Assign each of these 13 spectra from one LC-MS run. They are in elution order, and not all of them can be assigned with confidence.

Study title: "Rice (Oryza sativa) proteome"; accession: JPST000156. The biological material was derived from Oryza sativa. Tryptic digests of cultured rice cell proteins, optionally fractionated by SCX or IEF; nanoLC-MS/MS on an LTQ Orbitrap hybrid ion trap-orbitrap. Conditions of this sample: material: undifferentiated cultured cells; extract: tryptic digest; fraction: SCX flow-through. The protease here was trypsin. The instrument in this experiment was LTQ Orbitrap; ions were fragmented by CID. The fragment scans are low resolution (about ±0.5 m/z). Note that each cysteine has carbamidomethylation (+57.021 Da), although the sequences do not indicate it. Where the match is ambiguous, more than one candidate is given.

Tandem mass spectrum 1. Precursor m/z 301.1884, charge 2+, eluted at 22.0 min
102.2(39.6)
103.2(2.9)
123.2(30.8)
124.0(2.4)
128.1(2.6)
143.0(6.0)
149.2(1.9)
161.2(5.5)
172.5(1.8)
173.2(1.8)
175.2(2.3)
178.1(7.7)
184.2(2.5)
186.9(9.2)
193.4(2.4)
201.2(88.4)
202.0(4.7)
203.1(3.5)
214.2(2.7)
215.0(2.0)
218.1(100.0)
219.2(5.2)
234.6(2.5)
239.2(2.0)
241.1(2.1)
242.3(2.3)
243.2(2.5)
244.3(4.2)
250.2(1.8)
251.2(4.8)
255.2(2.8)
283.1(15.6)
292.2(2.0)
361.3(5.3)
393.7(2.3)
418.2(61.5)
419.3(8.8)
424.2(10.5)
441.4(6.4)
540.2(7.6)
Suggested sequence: unassigned
Neutral mass: 600.362 Da

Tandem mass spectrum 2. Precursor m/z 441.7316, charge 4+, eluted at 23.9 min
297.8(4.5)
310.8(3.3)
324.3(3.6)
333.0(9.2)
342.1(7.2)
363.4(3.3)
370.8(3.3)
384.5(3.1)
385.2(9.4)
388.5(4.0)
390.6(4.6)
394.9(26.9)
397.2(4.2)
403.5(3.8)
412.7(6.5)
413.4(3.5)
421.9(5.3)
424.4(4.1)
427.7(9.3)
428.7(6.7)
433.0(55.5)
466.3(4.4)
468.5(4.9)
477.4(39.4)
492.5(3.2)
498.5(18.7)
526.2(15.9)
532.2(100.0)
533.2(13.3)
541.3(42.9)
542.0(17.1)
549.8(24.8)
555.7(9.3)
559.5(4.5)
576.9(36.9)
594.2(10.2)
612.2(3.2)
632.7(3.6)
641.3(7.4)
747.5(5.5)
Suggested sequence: unidentified
Neutral mass: 1762.897 Da

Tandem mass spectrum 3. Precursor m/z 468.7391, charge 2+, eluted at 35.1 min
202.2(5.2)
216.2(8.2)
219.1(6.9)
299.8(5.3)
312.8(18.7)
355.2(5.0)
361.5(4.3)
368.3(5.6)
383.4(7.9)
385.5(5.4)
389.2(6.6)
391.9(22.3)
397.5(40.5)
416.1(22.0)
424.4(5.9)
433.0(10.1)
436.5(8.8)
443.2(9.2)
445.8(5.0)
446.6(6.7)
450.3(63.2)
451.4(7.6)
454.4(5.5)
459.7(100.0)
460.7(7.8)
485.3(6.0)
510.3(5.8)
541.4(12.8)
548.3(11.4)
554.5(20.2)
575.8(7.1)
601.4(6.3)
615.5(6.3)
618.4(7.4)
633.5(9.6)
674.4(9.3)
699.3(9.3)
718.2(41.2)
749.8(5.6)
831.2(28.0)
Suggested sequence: VSDVM(ox)AVLS [45%]
Neutral mass: 935.464 Da
Peak assignments: 459.7 is p-H2O++, 718.2 is b7, 831.2 is b8, 548.3 is b5, 219.1 is y2, 389.2 is y4, 601.4 is b6-H2O

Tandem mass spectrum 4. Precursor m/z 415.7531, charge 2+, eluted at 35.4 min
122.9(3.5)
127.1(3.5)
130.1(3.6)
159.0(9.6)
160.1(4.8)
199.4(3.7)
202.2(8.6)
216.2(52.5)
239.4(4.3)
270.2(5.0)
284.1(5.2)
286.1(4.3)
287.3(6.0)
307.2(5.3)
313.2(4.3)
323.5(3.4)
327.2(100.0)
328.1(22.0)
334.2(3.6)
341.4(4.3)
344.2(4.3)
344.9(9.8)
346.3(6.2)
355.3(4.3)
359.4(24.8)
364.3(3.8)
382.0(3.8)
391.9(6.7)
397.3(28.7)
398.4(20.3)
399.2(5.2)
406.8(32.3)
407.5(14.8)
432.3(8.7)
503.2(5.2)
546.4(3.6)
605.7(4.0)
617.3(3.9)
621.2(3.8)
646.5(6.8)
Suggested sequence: unknown
Neutral mass: 829.492 Da

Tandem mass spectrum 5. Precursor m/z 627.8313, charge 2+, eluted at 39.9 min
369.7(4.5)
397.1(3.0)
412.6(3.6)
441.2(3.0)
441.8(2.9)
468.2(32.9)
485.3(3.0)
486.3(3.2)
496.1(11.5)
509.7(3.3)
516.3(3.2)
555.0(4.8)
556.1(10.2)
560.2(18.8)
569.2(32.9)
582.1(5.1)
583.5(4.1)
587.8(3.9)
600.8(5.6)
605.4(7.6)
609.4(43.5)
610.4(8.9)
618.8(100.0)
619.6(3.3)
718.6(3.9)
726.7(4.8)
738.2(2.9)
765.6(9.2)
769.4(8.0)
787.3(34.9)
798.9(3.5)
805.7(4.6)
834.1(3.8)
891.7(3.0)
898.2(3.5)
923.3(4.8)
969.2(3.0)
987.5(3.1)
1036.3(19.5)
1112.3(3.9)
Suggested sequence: APVAEPAEGTLTV [80%]
Neutral mass: 1253.648 Da
Peak assignments: 618.8 is p-H2O++, 787.3 is y8, 468.2 is b5, 1036.3 is b11, 765.6 is b8, 769.4 is y8-H2O, 923.3 is b10, 898.2 is y9-H2O, 987.5 is y10

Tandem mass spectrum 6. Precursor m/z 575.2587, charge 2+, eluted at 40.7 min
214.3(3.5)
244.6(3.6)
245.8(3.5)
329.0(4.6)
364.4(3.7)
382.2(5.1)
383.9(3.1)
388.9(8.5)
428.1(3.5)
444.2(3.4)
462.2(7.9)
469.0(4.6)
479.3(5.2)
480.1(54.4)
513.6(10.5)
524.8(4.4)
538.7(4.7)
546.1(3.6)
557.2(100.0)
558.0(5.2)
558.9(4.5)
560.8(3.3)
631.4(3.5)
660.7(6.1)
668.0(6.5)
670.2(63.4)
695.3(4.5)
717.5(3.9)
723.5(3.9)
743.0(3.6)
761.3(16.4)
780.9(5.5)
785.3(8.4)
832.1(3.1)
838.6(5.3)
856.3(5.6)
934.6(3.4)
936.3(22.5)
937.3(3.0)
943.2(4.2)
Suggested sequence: DCLPALDASTS [90%]
Modified residues: only the fixed ones
Calculated mass: 1148.5020 Da
Mass error: +0.8 ppm
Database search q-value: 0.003
From protein: acetylornithine transaminase (OSJNBa0056I11.12, Q688Q8)
Neutral mass: 1148.503 Da
Residues the ladder does not order: D1-L3, P4-A5, T10-S11
Peak assignments: 557.2 is b5, 670.2 is b6, 480.1 is y5, 761.3 is y8, 388.9 is b3, 785.3 is b7, 462.2 is y5-H2O, 856.3 is b8, 558.0 is b5 iso1, 943.2 is b9

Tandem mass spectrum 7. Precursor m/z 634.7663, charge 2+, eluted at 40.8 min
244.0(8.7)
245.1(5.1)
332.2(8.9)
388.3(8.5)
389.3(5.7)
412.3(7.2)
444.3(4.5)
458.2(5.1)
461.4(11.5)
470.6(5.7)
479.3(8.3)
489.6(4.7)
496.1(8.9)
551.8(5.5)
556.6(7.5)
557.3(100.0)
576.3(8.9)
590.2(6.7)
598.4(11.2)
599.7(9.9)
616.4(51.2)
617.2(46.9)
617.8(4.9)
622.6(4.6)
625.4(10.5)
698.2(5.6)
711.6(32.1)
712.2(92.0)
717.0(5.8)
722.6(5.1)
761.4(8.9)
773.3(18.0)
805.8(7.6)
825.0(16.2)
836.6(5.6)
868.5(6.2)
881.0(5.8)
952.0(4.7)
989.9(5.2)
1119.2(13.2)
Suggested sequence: LACVISECGEM [75%]
Neutral mass: 1267.518 Da
Peak assignments: 557.3 is b5, 712.2 is y6, 773.3 is b7, 825.0 is y7, 625.4 is y5, 496.1 is y4, 444.3 is b4

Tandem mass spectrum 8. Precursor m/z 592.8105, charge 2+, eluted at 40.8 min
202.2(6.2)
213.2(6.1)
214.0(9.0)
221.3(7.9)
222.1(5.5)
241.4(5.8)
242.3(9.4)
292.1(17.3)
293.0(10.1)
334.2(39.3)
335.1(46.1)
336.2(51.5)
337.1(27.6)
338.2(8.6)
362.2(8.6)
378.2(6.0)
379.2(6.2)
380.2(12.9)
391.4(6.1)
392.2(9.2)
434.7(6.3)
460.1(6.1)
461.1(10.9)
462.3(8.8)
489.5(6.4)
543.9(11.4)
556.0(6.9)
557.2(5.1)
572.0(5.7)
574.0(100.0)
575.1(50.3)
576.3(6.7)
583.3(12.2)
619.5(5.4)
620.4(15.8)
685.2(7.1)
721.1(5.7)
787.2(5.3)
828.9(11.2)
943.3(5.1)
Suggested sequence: unidentified
Neutral mass: 1183.606 Da

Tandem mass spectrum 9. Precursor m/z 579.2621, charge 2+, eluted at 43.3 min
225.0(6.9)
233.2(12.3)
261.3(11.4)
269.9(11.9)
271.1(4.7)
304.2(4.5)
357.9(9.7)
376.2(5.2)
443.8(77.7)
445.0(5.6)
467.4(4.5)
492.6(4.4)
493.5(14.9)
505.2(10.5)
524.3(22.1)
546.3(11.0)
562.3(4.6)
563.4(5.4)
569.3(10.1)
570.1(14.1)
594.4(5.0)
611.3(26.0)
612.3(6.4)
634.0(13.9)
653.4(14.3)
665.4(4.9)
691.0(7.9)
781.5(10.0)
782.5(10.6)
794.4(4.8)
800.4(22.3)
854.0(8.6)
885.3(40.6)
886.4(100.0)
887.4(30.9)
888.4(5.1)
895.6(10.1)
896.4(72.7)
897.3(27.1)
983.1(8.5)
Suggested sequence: (ac)-SEVFEGYER [80%]
Neutral mass: 1156.510 Da
Peak assignments: 800.4 is y6, 524.3 is y4, 570.1 is p-H2O++, 634.0 is b5, 505.2 is b4, 357.9 is b3, 983.1 is b8, 691.0 is b6, 304.2 is y2

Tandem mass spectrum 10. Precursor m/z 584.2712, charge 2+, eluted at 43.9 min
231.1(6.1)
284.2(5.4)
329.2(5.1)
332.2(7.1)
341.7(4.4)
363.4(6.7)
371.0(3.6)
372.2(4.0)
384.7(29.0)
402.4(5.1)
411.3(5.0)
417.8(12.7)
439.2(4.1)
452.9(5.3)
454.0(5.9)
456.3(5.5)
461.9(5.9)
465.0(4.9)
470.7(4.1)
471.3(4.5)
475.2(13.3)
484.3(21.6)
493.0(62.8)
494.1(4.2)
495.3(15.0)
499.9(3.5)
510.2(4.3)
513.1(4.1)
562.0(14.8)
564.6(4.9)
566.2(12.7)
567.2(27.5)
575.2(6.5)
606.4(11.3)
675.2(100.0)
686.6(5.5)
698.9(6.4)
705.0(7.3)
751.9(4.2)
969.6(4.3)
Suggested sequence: unknown
Neutral mass: 1166.528 Da

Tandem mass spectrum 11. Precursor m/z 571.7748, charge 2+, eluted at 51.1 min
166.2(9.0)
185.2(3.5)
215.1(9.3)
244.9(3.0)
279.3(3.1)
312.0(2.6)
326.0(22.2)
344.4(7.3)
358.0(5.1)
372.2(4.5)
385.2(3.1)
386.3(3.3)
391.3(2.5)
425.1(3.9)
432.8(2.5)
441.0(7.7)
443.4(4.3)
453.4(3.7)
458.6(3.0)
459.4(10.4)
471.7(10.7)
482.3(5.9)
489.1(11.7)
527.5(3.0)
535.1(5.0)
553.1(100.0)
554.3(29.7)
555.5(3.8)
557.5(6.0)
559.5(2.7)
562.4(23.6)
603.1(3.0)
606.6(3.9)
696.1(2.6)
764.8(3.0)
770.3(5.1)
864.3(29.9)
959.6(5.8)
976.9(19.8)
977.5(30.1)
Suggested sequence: no reliable match
Neutral mass: 1141.535 Da

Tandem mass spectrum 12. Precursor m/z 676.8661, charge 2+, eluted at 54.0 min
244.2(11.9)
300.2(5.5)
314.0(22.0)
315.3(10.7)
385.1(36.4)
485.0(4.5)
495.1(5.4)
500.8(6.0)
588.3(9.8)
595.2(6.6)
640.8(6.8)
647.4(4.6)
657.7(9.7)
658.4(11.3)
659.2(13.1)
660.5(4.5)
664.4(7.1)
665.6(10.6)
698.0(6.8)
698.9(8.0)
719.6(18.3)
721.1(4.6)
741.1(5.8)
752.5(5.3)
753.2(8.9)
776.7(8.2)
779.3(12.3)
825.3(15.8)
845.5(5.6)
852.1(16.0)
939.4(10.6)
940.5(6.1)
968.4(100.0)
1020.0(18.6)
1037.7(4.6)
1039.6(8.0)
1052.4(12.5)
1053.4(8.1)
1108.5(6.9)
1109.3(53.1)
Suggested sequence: (ac)-AEAAPIGLSWAPK [90%]
Modified residues: acetylation on the N-terminus
Calculated mass: 1351.7136 Da
Mass error: +3.0 ppm
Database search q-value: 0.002
From protein: Acidic 82 kDa protein-like (Os02g0730500, Q0DXW0)
Neutral mass: 1351.718 Da
Residues the ladder does not order: A1-A3, P5-I6, G7-L8, S9-W10, P12-K13
Peak assignments: 968.4 is y9, 1109.3 is b11, 385.1 is b4, 314.0 is b3, 244.2 is y2, 315.3 is y3, 588.3 is y5, 1039.6 is y10, 595.2 is b6, 485.0 is y9++

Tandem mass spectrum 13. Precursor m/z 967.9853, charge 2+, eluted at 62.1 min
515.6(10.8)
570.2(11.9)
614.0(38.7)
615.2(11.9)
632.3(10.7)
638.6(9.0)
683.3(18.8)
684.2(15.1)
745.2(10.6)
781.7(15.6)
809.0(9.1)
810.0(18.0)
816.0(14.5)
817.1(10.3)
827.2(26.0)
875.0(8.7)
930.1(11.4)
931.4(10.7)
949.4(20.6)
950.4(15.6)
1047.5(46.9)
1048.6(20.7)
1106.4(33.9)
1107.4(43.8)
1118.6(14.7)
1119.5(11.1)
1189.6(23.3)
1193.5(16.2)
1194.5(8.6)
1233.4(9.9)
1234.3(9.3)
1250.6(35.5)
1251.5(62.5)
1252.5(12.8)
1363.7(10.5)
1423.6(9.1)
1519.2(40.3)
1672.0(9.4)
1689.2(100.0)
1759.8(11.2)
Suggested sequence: no confident match
Neutral mass: 1933.956 Da